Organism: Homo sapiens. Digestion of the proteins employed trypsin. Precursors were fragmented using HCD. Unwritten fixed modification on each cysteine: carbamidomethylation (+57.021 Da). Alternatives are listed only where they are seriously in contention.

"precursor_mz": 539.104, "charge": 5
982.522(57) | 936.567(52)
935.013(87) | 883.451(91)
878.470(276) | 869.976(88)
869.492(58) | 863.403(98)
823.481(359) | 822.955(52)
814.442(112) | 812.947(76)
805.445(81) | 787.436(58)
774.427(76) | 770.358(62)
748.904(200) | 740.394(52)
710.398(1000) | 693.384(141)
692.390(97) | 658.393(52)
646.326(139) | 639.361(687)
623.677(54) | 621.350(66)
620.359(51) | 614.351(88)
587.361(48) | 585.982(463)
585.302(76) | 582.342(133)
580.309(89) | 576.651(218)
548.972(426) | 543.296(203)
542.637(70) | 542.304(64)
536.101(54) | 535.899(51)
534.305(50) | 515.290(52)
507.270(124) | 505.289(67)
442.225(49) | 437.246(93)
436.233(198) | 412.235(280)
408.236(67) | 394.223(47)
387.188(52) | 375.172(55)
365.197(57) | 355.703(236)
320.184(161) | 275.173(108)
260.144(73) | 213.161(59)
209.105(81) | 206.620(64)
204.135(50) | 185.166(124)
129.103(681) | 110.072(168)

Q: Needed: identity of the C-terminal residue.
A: Lysine (K)

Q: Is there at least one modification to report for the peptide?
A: No.

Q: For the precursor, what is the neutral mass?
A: The m/z less the proton mass (1.00728), all multiplied by 5, is 2690.484 Da.

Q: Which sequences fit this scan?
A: MKDSALKVLYLHNNQLLAGGLHAGK
Confidence: secure, 99%

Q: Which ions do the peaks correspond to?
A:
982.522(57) unassigned | 936.567(52) y10
935.013(87) b16 2+ | 883.451(91) unassigned
878.470(276) b15 2+ | 869.976(88) unassigned
869.492(58) unassigned | 863.403(98) unassigned
823.481(359) y9 | 822.955(52) unassigned
814.442(112) b14 2+ | 812.947(76) unassigned
805.445(81) unassigned | 787.436(58) unassigned
774.427(76) b7 | 770.358(62) unassigned
748.904(200) b13-NH3 2+ | 740.394(52) unassigned
710.398(1000) y8 | 693.384(141) unassigned
692.390(97) unassigned | 658.393(52) unassigned
646.326(139) b6 | 639.361(687) y7
623.677(54) b16 3+ | 621.350(66) unassigned
620.359(51) unassigned | 614.351(88) unassigned
587.361(48) unassigned | 585.982(463) b15 3+
585.302(76) unassigned | 582.342(133) y6
580.309(89) unassigned | 576.651(218) unassigned
548.972(426) unassigned | 543.296(203) b14 3+
542.637(70) unassigned | 542.304(64) unassigned
536.101(54) unassigned | 535.899(51) unassigned
534.305(50) unassigned | 515.290(52) unassigned
507.270(124) unassigned | 505.289(67) unassigned
442.225(49) unassigned | 437.246(93) b8 2+
436.233(198) unassigned | 412.235(280) y4
408.236(67) unassigned | 394.223(47) y4-H2O
387.188(52) int(DSAL) | 375.172(55) b3
365.197(57) int(LHN) | 355.703(236) y8 2+
320.184(161) y7 2+ | 275.173(108) y3
260.144(73) b2 | 213.161(59) int(VL)
209.105(81) int(HA) | 206.620(64) y4 2+
204.135(50) y2 | 185.166(124) int(VL-CO)
129.103(681) y1-H2O | 110.072(168) imm. H

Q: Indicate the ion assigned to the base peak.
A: The annotation at m/z 710.398 is y8, which stands for the last 8 residues (AGGLHAGK), charge 1+.